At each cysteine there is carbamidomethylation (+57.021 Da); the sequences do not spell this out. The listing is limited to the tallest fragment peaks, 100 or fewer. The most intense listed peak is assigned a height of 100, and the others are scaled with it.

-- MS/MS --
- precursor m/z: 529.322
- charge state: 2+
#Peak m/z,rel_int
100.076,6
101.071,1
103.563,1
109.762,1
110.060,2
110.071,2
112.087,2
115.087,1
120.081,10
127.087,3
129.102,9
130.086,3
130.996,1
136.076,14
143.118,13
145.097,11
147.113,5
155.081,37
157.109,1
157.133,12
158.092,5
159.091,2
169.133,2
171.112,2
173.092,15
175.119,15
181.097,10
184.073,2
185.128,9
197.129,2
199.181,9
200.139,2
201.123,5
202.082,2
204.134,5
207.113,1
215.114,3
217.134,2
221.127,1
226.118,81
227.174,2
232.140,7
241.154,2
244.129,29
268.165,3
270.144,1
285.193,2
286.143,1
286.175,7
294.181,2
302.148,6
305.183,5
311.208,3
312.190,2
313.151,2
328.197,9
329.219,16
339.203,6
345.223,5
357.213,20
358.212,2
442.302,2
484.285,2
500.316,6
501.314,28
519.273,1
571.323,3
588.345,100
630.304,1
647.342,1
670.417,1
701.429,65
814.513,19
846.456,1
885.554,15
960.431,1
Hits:
- ATALISGVLGR (prob. 99%)
Chemical formula: C46H84N14O14; Backbone bonds with an ion: 8 of 10; Taxon: Neurospora crassa; Stretches of unproven order: A1-T2, G7-V8
Fragment matches: 175.119 [y1], 232.140 [y2], 345.223 [y3], 501.314 [y5], 588.345 [y6], 701.429 [y7], 814.513 [y8], 885.554 [y9], 173.092 [b2], 244.129 [b3], 357.213 [b4], 157.109 [y1-H2O], 158.092 [y1-NH3], 215.114 [y2-NH3], 328.197 [y3-NH3], 484.285 [y5-NH3], 571.323 [y6-NH3], 155.081 [b2-H2O], 226.118 [b3-H2O], 339.203 [b4-H2O], 145.097 [a2], 329.219 [a4], 143.118 [LG-CO internal], 157.133 [AL-CO internal], 171.112 [LG internal], 185.128 [AL internal], 199.181 [LI-CO internal], 201.123 [IS internal], 227.174 [LI internal], 268.165 [TAL-H2O internal], 286.175 [TAL internal], 112.087 [immonium R-NH3]

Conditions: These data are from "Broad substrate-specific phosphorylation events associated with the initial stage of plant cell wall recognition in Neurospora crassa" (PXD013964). Taxonomy: Neurospora crassa. Sample details: strain: FGSC 2489; genotype: wild type; medium: Vogel's salts, pre-grown on 2% sucrose; treatment: glucomannodextrins; dose: 2 mM; time: 2 minute. Digestion was done with trypsin. Acquired on Q Exactive.